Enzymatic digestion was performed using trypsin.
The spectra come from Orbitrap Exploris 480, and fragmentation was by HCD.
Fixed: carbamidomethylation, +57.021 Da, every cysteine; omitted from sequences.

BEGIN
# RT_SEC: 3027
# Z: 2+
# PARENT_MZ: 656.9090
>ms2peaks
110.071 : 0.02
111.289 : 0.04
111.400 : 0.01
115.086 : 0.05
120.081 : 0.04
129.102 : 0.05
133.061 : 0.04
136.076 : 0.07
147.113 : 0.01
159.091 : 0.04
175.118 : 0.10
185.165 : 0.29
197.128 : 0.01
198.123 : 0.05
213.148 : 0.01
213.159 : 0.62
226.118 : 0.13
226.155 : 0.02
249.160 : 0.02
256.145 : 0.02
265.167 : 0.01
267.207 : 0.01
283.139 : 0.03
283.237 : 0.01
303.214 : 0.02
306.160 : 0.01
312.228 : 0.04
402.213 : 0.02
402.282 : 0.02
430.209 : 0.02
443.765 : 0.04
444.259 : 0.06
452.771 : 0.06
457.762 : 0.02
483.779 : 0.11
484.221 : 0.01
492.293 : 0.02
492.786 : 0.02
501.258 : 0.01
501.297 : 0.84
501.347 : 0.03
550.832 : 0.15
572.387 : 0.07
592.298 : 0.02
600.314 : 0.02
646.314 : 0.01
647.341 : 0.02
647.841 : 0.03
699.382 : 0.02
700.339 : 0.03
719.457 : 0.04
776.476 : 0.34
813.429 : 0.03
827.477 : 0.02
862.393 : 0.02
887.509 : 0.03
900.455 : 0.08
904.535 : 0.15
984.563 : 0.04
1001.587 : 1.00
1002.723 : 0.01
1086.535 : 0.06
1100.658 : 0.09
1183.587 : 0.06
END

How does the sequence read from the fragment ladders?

From precursor m/z 656.9090 and charge 2+, the neutral mass comes to 1311.803 Da.

Reading the y ions from the C-terminus, with water plus a proton (19.018) as the start:
y1 175.118: +156.100 = R
y2 303.214: +128.096 = K
y3 402.282: +99.068 = V
y4 501.347: +99.065 = V
y5 572.387: +71.040 = A
y6 719.457: +147.070 = F
y7 776.476: +57.019 = G
y8 904.535: +128.059 = Q
y9 1001.587: +97.052 = P
y10 1100.658: +99.071 = V
Delta (MH+ - last y): 212.15 = a gap (could be L/I + V, in either order)

b series from the N-terminal end, starting value H+ (1.007):
b2 213.159: +212.152 = a gap (could be L/I + V, in either order)
b3 312.228: +99.069 = V

What the steps support is <gap 212.152>VPQGFAVVKR; they leave the rest open.

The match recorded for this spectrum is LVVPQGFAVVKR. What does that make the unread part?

The gap of 212.152 is LV, calculated 212.152.
Calculated mass 1311.803 Da; observed 1311.803 Da.

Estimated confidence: high, 99%
Fragment assignments: 120.081 imm(F) | 175.118 y1 | 185.165 a2 | 197.128 int(VP) | 198.123 int(PQ-CO) | 213.159 b2 | 226.118 int(PQ) | 283.139 int(PQG) | 303.214 y2 | 312.228 b3 | 402.282 y3 | 430.209 int(PQGF) | 444.259 y8-NH3 2+ | 452.771 y8 2+ | 492.786 y9-NH3 2+ | 501.297 y9 2+ | 501.347 y4 | 550.832 y10 2+ | 572.387 y5 | 600.314 int(PQGFAV) | 719.457 y6 | 776.476 y7 | 887.509 y8-NH3 | 904.535 y8 | 984.563 y9-NH3 | 1001.587 y9 | 1100.658 y10